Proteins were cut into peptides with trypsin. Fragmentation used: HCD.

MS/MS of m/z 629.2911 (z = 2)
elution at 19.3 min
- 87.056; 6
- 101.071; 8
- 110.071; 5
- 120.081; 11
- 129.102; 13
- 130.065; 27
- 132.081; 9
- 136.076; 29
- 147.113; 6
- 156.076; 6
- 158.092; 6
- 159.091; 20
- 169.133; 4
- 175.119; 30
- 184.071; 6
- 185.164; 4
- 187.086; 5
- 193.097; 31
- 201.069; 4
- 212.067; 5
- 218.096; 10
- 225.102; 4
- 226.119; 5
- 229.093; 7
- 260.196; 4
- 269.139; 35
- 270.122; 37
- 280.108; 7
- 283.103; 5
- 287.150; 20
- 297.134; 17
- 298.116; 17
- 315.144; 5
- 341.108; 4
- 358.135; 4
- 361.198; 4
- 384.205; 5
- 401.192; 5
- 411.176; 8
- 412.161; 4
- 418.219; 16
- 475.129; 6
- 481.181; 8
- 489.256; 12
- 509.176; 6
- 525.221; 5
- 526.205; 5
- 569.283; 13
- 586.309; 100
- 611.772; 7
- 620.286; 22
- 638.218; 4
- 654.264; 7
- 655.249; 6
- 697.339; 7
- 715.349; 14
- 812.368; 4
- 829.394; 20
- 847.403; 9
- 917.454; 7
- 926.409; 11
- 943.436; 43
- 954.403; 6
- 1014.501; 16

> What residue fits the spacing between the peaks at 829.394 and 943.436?
Delta = 114.042; match: asparagine (N) (residue mass 114.043).

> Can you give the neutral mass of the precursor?
The neutral mass is 1256.568 Da, from (m/z − 1.00728) × 2.

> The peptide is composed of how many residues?
10 amino acid residues.

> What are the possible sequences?
QWNNEPAGWR (confidence 0.99)

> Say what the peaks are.
immonium N = 87.056; a1 = 101.071; y1-NH3 = 158.092; immonium W = 159.091; y1 = 175.119; PAG internal = 226.119; NN internal = 229.093; a2 = 287.150; b2-H2O = 297.134; b2-NH3 = 298.116; b2 = 315.144; NNE internal = 358.135; y2 = 361.198; a3 = 401.192; b3-H2O = 411.176; b3-NH3 = 412.161; y3 = 418.219; y4 = 489.256; b4-H2O = 525.221; b4-NH3 = 526.205; y5-NH3 = 569.283; y5 = 586.309; precursor-H2O^2 = 620.286; b5-H2O = 654.264; b5-NH3 = 655.249; y6-H2O = 697.339; y6 = 715.349; y7-NH3 = 812.368; y7 = 829.394; y8-NH3 = 926.409; y8 = 943.436

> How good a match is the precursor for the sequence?
Theoretical m/z 629.2916; mass error -0.8 ppm.

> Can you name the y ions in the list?
y1, y2, y3, y4, y5, y6, y7 and y8.

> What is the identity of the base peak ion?
Assignment for m/z 586.309: y5, i.e. the last 5 residues (PAGWR), charge 1+.

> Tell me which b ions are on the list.
b2.